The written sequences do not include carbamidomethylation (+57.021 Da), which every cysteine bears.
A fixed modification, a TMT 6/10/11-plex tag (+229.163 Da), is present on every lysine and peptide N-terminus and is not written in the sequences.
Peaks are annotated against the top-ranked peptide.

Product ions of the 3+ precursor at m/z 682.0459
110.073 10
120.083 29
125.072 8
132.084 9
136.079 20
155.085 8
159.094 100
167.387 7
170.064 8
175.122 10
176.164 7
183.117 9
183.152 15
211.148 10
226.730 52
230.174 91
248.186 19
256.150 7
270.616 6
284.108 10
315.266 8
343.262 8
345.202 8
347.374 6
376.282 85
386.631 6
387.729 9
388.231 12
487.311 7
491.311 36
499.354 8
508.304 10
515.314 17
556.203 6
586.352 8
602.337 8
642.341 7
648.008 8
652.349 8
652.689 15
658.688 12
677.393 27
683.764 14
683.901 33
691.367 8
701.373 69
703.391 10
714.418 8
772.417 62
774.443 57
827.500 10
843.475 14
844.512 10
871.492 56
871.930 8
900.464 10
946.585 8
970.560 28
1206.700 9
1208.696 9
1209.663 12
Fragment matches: y1 +K = 376.282; y2 +D = 491.311; y3 +W = 677.393; y4 +P = 774.443; y4++ = 387.729; b1 +D = 345.202; b3 +GL = 515.314; b4 +A = 586.352; b5 +D = 701.373; b6 +A = 772.417; b7 +V = 871.492; b8 +V = 970.560; a3 = 487.311; Imm-W = 159.094; cleaved tag = 230.174
Possible identities:
  DGLADAVVWNPWDK [0.99]
Molecular formula: C89[13C]8H144N20[15N]2O26 | Calculated mass: 2043.0831 Da | Precursor error: +16.0 ppm | Backbone bonds with an ion: 11 of 13 | Order not shown by the fragments: G2-L3, W9-N10

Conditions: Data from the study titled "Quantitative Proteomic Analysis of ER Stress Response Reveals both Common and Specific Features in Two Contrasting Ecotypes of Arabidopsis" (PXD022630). Sample: Arabidopsis thaliana. Experimental condition: material: whole seedlings. The sample was digested using trypsin. Mass spectrometer: Q Exactive. Fragmentation method: HCD.